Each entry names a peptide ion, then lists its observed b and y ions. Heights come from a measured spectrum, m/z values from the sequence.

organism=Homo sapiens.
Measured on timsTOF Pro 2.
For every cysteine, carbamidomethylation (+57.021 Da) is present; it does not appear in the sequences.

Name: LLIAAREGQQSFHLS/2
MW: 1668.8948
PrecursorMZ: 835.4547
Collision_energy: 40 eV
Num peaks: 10
340.259 791 b3
356.193 712 y3
482.334 999 b5
503.261 989 y4
590.293 673 y5
638.435 900 b6
1167.648 732 b11
1188.576 801 y10
1314.716 801 b12
1443.734 228 y13

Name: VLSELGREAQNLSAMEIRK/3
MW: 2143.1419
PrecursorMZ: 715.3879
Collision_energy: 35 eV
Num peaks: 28
213.160 80 b2
300.192 251 b3
303.214 331 y2
416.298 240 y3
417.729 206 y7++
442.745 31 b8++
478.264 290 b9++
542.293 172 b10++
542.318 256 b5
545.341 235 y4
599.315 370 b11++
630.840 223 y11++
655.857 225 b12++
676.381 206 y5
699.373 266 b13++
747.418 343 y6
801.923 51 y14++
834.450 435 y7
858.465 194 y15++
922.986 305 y16++
947.534 94 y8
955.521 102 b9
966.502 999 y17++
1023.044 215 y18++
1061.577 63 y9
1083.579 261 b10
1197.622 256 b11
1260.673 135 y11

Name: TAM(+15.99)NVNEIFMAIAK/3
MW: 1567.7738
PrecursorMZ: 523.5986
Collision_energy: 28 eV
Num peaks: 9
402.271 907 y4
434.170 890 b4
533.239 940 b5
533.312 714 y5
647.282 798 b6
680.380 999 y6
776.324 504 b7
793.464 84 y7
1036.550 336 y9

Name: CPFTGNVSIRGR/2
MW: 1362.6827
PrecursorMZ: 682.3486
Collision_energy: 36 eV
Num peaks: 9
388.242 84 y3
506.207 999 b4
588.358 896 y5
687.426 401 y6
801.469 84 y7
858.490 728 y8
959.538 616 y9
1106.607 411 y10
1189.578 541 b11

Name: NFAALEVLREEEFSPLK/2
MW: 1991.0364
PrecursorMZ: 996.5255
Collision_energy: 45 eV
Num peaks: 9
333.156 944 b3
444.282 999 y4
591.350 546 y5
720.393 351 y6
745.388 382 b7
858.472 968 b8
978.478 265 y8
1134.579 70 y9
1475.774 320 y12

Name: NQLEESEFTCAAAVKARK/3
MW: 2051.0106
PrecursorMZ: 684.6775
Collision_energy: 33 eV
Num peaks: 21
243.109 420 b2
356.193 348 b3
374.251 393 y3
485.235 181 b4
487.782 538 y9++
502.346 249 y4
538.306 651 y10++
601.414 149 y5
611.840 999 y11++
614.278 185 b5
672.452 497 y6
701.310 547 b6
719.877 601 y13++
743.489 194 y7
784.398 502 y14++
814.526 145 y8
848.920 805 y15++
905.462 475 y16++
974.556 384 y9
1075.604 362 y10
1222.672 240 y11

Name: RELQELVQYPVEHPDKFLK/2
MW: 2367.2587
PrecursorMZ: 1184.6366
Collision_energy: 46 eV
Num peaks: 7
656.336 474 b5
747.440 757 y6
868.489 272 b7
884.499 504 y7
996.547 999 b8
1013.541 706 y8
1159.611 383 b9

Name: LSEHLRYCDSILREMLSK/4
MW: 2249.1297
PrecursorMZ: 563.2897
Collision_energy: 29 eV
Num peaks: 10
368.709 463 b6++
467.225 281 b4
478.269 536 y4
538.810 999 y9++
580.309 359 b5
596.324 672 y10++
631.285 586 b10++
892.463 150 y14++
952.461 318 b15++
989.581 50 y8

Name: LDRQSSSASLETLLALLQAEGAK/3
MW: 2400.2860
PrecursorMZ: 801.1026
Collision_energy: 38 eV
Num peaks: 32
275.171 233 y3
344.175 57 b6++
404.214 285 y4
475.251 282 y5
507.303 396 y10++
513.278 207 b4
523.267 350 b10++
587.789 898 b11++
603.310 368 y6
638.312 999 b12++
687.342 197 b6
694.854 272 b13++
716.394 619 y7
751.396 305 b14++
774.374 145 b7
778.948 300 y15++
786.915 173 b15++
829.478 391 y8
843.457 254 b16++
845.411 189 b8
900.515 722 y9
901.499 191 y18++
932.443 305 b9
1013.599 267 y10
1045.527 272 b10
1126.683 114 y11
1174.570 248 b11
1227.731 238 y12
1275.618 57 b12
1388.702 62 b13
1501.786 137 b14
1572.823 181 b15

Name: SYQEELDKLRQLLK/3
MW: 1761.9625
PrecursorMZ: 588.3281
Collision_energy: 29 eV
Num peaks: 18
251.103 709 b2
379.161 198 b3
449.813 112 y7++
501.340 55 y4
507.327 253 y8++
508.204 310 b4
563.869 246 y9++
628.390 340 y10++
637.246 130 b5
657.441 160 y5
692.912 999 y11++
752.394 262 b12++
756.941 445 y12++
770.525 205 y6
808.936 130 b13++
865.357 100 b7
898.620 253 y7
1013.647 169 y8

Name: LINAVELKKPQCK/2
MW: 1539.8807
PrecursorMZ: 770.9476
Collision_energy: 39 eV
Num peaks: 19
307.143 328 y2
341.218 328 b3
412.255 525 b4
435.202 260 y3
511.324 557 b5
532.255 999 y4
640.366 536 b6
660.350 848 y5
753.451 328 b7
788.445 354 y6
881.545 99 b8
901.529 375 y7
1009.640 609 b9
1030.571 385 y8
1106.693 47 b10
1129.640 479 y9
1200.677 453 y10
1234.752 140 b11
1314.720 239 y11

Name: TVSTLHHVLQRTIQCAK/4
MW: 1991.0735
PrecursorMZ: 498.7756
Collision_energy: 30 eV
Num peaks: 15
494.782 999 b9++
502.769 679 y8++
506.239 607 y4
558.812 561 b10++
559.311 614 y9++
608.845 509 y10++
677.375 731 y11++
720.371 470 y6
745.904 568 y12++
802.446 718 y13++
896.486 673 y15++
1004.531 438 y8
1117.615 170 y9
1216.683 659 y10
1353.742 144 y11